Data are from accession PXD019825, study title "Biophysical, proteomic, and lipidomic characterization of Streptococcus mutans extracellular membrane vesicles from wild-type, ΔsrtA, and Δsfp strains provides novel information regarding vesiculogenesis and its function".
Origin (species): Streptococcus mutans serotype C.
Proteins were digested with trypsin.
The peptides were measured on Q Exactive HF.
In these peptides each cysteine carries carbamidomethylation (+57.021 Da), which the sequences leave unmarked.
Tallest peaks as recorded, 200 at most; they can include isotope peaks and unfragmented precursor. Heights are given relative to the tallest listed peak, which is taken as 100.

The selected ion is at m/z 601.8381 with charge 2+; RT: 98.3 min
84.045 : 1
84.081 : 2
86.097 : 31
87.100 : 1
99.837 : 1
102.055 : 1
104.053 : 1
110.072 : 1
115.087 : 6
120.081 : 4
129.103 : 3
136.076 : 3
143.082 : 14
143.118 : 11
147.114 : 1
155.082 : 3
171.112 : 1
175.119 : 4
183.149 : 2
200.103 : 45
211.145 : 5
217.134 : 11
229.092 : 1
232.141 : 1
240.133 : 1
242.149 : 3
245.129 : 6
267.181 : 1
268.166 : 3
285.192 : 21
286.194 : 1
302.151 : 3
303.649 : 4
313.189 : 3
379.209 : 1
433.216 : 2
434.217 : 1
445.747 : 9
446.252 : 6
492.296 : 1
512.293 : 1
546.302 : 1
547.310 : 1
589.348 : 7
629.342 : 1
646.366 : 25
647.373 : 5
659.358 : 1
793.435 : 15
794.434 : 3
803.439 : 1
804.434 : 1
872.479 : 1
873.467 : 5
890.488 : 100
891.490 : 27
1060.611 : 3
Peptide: AAGLPFGPLFGR
Reliability: 0.99
Modified residues: none | Molecular formula: C58H87N15O13 | Matched intensity: 92% | Bonds covered: 10 of 11 | Protein: Ribonuclease Z (rnz, Q8DT90) | Protein positions: 170-181 | Organism: Streptococcus mutans | Residues whose order the peaks leave open: none
Marked peaks: 175.12 = y1 | 232.14 = y2 | 379.21 = y3 | 492.30 = y4 | 589.35 = y5 | 646.37 = y6 | 793.44 = y7 | 890.49 = y8 | 445.75 = y8^2+ | 143.08 = b2 | 200.10 = b3 | 313.19 = b4 | 629.34 = y6-17 | 873.47 = y8-17 | 115.09 = a2 | 285.19 = a4 | 143.12 = internal-GL-28 | 155.08 = internal-GP | 171.11 = internal-GL | 183.15 = internal-LP-28 | 211.15 = internal-LP | 217.13 = internal-PF-28 | 242.15 = internal-AGL | 245.13 = internal-PF | 268.17 = internal-GLP | 302.15 = internal-PFG | 659.36 = internal-PFGPLF | 86.10 = imm. L/I | 120.08 = imm. F | 87.10 = imm. L/I isotope | 286.19 = a4 isotope | 446.25 = y8^2+ isotope | 647.37 = y6 isotope | 794.43 = y7 isotope | 891.49 = y8 isotope